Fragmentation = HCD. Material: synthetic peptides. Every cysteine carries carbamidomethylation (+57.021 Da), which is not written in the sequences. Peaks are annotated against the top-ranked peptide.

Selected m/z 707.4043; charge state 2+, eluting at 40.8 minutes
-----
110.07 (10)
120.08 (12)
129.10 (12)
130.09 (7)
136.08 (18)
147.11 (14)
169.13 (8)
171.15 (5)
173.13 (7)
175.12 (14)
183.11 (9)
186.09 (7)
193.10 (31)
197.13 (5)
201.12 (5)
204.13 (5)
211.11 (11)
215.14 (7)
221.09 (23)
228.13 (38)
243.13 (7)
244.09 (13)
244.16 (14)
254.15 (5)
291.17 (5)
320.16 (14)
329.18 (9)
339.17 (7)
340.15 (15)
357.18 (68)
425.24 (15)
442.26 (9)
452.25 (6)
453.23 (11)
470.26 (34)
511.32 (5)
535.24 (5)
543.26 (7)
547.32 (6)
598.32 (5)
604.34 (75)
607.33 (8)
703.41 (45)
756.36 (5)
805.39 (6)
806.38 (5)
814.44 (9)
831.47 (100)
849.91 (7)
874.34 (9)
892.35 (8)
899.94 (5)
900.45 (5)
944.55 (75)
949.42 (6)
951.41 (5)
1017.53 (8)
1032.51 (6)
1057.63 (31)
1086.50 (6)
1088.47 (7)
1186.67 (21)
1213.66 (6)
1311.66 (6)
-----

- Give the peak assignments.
  175.12: y1 +R
547.32: y5
604.34: y6 +G
703.41: y7 +V
831.47: y8 +Q
944.55: y9 +I
1057.63: y10 +L
1186.67: y11 +E
228.13: b2 +LN
357.18: b3 +E
470.26: b4 +L
814.44: y8-NH3
211.11: b2-NH3
339.17: b3-H2O
340.15: b3-NH3
452.25: b4-H2O
453.23: b4-NH3
329.18: a3
442.26: a4
173.13: internal-TV-CO
183.11: internal-TV-H2O
201.12: internal-TV
215.14: internal-EL-CO
243.13: internal-EL
244.09: internal-NE

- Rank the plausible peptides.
  LNELIQVGATTVR (prob. 99%)

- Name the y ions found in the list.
  y1, y5, y6, y7, y8, y9, y10 and y11.

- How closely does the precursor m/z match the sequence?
  Error -3.3 ppm vs. calculated m/z 707.4066.

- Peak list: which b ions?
  b2, b3 and b4.

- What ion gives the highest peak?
  The peak at m/z 831.47 is assigned to y8, which represents the last 8 residues (QVGATTVR), charge 1+.